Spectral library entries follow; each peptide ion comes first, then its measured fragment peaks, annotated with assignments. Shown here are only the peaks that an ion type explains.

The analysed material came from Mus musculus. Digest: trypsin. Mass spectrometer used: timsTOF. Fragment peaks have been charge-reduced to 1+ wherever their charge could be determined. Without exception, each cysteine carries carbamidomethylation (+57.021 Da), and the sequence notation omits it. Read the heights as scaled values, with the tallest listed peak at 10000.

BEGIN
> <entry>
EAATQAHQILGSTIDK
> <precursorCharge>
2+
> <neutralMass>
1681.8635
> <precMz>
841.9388
       m/z   Relative Annotation
   129.102       5559     y1-H2O
   130.086       2733     y1-NH3
   143.081        562    int. AA
   147.113       5917         y1
   173.092       2232         a2
   183.077        610     b2-H2O
   200.103        504    int. QA
   201.087       2975         b2
   201.124        429 int. ID-CO
   212.102        409 int. TQ-H2O
   229.119        347    int. ID
   230.113       1155    int. TQ
   244.130        475         a3
   254.114        617     b3-H2O
   262.140      10000         y2
   266.125        577    int. HQ
   272.124       1967         b3
   283.141        371 int. ATQ-H2O
   301.153        309   int. ATQ
   355.161       2914     b4-H2O
   372.189        441  int. AATQ
   373.175        382         b4
   375.223       2117         y3
   476.274       1578         y4
   483.220        988     b5-H2O
   501.229        399         b5
   554.256       1459     b6-H2O
   556.311       1044      y10^2
   563.306        912         y5
   572.270       1022         b6
   591.827        264      y11^2
   620.326       5702         y6
   681.331        570         a7
   691.311        346     b7-H2O
   709.328       1982         b7
   733.409       4414         y7
   819.376        653     b8-H2O
   837.387       4233         b8
   846.496       2555         y8
   932.456       1909     b9-H2O
   950.469       3085         b9
   957.527       2084     y9-NH3
   974.556       3545         y9
  1045.549        467    b10-H2O
  1063.556       3112        b10
  1111.616       6527        y10
  1120.567        550        b11
  1182.646       4346        y11
  1189.586        413    b12-H2O
  1207.609        389        b12
  1290.647        845    b13-H2O
  1403.742        464    b14-H2O
  1411.755       2756        y13
  1482.788       2111        y14
  1536.751        484        b15
END
Probability correct: 0.99